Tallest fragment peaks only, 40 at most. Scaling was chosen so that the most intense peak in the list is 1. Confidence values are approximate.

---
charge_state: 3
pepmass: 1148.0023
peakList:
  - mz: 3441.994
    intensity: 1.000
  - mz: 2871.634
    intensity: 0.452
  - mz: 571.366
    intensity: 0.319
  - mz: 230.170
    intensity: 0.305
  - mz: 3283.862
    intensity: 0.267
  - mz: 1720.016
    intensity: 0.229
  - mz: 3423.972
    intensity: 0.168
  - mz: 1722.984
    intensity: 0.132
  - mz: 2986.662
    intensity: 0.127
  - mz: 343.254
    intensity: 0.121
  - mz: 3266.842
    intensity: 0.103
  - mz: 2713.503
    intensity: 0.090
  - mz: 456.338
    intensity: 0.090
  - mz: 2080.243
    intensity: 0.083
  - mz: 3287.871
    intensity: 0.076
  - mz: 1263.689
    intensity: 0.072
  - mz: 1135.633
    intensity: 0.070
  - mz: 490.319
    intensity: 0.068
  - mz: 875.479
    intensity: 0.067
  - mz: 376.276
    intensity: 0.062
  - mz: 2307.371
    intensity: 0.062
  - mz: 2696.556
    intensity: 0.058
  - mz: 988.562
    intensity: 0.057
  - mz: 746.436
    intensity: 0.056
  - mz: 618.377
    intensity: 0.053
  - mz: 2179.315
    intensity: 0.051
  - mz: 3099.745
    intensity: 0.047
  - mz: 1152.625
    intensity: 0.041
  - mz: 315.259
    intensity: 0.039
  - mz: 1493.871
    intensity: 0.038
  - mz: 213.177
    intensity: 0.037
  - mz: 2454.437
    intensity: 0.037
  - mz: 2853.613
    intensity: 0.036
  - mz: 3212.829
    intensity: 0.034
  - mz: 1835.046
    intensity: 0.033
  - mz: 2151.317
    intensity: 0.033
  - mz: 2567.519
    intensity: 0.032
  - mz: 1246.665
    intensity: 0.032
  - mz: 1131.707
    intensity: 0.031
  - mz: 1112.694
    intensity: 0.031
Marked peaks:
mz,ion
376.276,y1 +K(tmt)
490.319,y2 +N
618.377,y3 +Q
746.436,y4 +Q
875.479,y5 +E
988.562,y6 +L
1135.633,y7 +F
1263.689,y8 +Q
1720.016,y10 +K(tmt)V
1835.046,y11 +D
2871.634,y18
2986.662,y19 +N(deam)
3099.745,y20 +L
343.254,b1 +(tmt)-L
456.338,b2 +L
571.366,b3 +N(deam)
1722.984,b11
2080.243,b12 +K(tmt)
2179.315,b13 +V
2307.371,b14 +Q
2454.437,b15 +F
2567.519,b16 +L
2696.556,b17 +E
1246.665,y8-NH3
2853.613,y18-H2O
315.259,a1
2151.317,a13
3441.994,precursor
230.170,tag ion
Peptide call: (tmt)-LLN(deam)NK(tmt)FASFIDK(tmt)VQFLEQQNK(tmt) (very high, 98%)
Elemental formula: C148[13C]16H261N33[15N]4O42
Theoretical neutral mass: 3440.9843 Da
Share of listed intensity explained: 81%
Organism: Homo sapiens
Measured neutral mass: 3440.985 Da
Order not fixed by the main ion series: N4-I10

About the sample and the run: The sample was sourced from Homo sapiens. Recorded for this sample: material: esophageal biopsy; multiplexed: Barrett's esophagus, paired adjacent normal and non-Barrett's control biopsies. The proteins were cleaved with trypsin. Instrument used: Q Exactive HF-X. Multiply charged fragments may be listed at their singly charged m/z, since the data were charge-deconvoluted.